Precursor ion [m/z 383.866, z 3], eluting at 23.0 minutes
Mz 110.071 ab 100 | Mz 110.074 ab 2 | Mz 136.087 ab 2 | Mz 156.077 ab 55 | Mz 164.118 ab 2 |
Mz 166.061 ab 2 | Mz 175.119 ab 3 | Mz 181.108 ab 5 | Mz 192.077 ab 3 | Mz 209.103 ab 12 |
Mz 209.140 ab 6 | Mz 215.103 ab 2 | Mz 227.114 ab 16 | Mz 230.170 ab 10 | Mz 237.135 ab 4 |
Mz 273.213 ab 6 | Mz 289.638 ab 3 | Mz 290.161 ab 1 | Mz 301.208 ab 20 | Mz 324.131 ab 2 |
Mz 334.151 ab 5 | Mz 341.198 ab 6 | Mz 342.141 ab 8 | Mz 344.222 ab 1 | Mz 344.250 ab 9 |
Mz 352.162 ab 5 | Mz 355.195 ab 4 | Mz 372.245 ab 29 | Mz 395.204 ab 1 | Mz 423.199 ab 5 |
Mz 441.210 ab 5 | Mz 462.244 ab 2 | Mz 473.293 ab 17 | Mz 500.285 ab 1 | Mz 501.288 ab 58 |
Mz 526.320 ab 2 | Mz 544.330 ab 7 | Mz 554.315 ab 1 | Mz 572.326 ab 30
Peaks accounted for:
156.077 → y1 +H
227.114 → y2 +A
342.141 → y3 +D
441.210 → y4 +V
289.638 → y5++ +H
301.208 → b1 +[TMT6plex]-A
372.245 → b2 +A
501.288 → b3 +E
572.326 → b4 +A
355.195 → b5++ +H
462.244 → b7++ +VD
209.103 → y2-H2O
324.131 → y3-H2O
423.199 → y4-H2O
554.315 → b4-H2O
273.213 → a1
344.250 → a2
473.293 → a3
544.330 → a4
209.140 → int HV-CO
215.103 → int VD
237.135 → int HV
352.162 → int HVD
110.071 → immonium H
230.170 → whole tag
Proposed sequence: [TMT6plex]-AAEAHVDAH
How sure: almost certain
PTMs: a TMT 6/10/11-plex tag on the N-terminus | Elemental formula: C46[13C]4H77N14[15N]O16 | Monoisotopic mass: 1148.5777 Da | Cleavages seen: 8 of 8 | Organism: Homo sapiens | Observed mass: 1148.576 Da

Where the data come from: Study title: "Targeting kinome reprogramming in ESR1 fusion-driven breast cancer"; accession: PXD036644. Species in the dataset: Homo sapiens and Mus musculus. Conditions of this sample: material: patient-derived xenograft tumor; clinical group: ER-positive breast cancer; fraction: 04. The peptides come from proteins digested with trypsin. For these measurements the instrument was LTQ Orbitrap and fragmentation was done by HCD.